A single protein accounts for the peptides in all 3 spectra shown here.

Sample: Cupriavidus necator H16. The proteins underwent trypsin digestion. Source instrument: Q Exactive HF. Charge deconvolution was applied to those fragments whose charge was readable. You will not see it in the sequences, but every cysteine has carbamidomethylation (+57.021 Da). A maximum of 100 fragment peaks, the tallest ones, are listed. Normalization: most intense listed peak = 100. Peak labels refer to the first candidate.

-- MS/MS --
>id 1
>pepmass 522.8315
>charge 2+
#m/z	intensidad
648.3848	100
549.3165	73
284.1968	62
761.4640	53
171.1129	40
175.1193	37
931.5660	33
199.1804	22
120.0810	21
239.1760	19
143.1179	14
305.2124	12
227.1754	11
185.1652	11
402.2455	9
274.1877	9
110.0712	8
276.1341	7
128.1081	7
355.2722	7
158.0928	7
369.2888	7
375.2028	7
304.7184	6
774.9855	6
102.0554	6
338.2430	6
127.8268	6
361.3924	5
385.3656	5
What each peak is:
120.0810,Imm-F
143.1179,a2
158.0928,y1-NH3
171.1129,b2
175.1193,y1
199.1804,internal LL-CO
227.1754,internal LL
274.1877,y2
276.1341,internal FQ
284.1968,b3
375.2028,internal VFQ
402.2455,y3
549.3165,y4
648.3848,y5
761.4640,y6
931.5660,y8
Proposed peptides:
* LGLLVFQVR - 99%

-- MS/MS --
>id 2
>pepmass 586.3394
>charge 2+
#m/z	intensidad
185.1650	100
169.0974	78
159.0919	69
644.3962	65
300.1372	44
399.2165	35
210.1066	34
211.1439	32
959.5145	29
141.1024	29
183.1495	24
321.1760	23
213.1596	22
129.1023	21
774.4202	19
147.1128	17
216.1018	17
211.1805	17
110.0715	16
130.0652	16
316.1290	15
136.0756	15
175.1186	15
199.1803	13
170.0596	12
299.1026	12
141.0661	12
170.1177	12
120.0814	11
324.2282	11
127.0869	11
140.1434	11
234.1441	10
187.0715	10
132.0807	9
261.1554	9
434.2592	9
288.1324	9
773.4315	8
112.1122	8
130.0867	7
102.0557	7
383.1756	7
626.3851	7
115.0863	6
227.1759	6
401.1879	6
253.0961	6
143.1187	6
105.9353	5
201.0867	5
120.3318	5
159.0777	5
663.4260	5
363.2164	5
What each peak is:
102.0557,Imm-E
129.1023,y1-H2O
130.0867,y1-NH3
147.1128,y1
159.0919,Imm-W
185.1650,a2
213.1596,b2
234.1441,y2
321.1760,y3
324.2282,internal PLI
434.2592,y4
626.3851,y6-H2O
644.3962,y6
773.4315,y7
959.5145,y8
Proposed peptides:
* IVWEPLISSK - 99%

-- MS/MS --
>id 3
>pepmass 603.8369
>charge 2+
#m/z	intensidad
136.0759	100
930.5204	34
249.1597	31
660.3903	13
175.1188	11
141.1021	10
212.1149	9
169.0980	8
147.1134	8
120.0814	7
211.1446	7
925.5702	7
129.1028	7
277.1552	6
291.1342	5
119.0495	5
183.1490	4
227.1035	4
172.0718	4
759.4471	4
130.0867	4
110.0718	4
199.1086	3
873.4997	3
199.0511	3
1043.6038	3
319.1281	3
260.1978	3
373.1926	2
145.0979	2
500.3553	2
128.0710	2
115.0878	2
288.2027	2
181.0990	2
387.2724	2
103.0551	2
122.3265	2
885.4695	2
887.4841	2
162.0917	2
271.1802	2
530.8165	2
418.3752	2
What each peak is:
136.0759,Imm-Y
172.0718,internal GN
175.1188,y1
249.1597,a2
271.1802,y2-NH3
277.1552,b2
288.2027,y2
373.1926,internal VCL
387.2724,y3
500.3553,y4
660.3903,y5
873.4997,y7
930.5204,y8
1043.6038,y9
Proposed peptides:
* YLGNVCLVLR - 99%

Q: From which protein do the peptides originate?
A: NAD(P)/FAD-dependent oxidoreductase (H16_A2891, Q0K7Q4).

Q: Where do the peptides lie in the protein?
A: LGLLVFQVR (118-126), IVWEPLISSK (154-163), YLGNVCLVLR (281-290).

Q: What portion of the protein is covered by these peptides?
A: 29 of the 434 residues, or 7%.